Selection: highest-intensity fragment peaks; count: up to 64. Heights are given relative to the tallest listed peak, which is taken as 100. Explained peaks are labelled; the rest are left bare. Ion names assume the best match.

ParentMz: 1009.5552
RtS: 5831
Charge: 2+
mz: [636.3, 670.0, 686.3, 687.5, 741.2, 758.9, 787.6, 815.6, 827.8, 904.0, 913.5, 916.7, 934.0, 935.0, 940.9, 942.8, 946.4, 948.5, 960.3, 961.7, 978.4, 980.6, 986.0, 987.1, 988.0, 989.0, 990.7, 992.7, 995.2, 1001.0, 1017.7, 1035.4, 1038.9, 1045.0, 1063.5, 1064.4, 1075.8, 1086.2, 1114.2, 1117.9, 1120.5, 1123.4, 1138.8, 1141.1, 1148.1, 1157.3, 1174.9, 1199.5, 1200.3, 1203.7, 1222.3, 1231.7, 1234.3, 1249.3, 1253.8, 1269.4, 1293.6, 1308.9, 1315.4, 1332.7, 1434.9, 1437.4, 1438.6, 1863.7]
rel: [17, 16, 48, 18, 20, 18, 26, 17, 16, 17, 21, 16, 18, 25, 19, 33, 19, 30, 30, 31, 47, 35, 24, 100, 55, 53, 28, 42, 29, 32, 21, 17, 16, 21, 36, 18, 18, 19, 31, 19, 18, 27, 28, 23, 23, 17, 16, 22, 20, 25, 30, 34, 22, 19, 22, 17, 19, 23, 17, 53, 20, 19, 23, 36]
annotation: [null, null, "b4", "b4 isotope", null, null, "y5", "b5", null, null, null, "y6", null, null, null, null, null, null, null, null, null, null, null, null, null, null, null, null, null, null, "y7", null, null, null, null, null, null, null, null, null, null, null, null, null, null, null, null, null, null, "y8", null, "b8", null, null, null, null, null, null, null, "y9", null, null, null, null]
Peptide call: [TMT6plex]-NNIDEWTEQILGK[TMT6plex] (90%)
Mods: a TMT 6/10/11-plex tag on the N-terminus and a TMT 6/10/11-plex tag on K13
Formula: C84[13C]8H146N20[15N]2O28
Calculated mass: 2017.0886 Da
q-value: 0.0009
Protein match: Nesprin-2 (Syne2, Q6ZWQ0)
Residues: 1646-1658

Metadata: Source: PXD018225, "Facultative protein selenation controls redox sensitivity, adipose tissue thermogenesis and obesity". The sample under study is from Mus musculus. Digestion protease: trypsin. Setup: LTQ Orbitrap Velos, CID. MS2 resolution: low (0.5 m/z tolerance).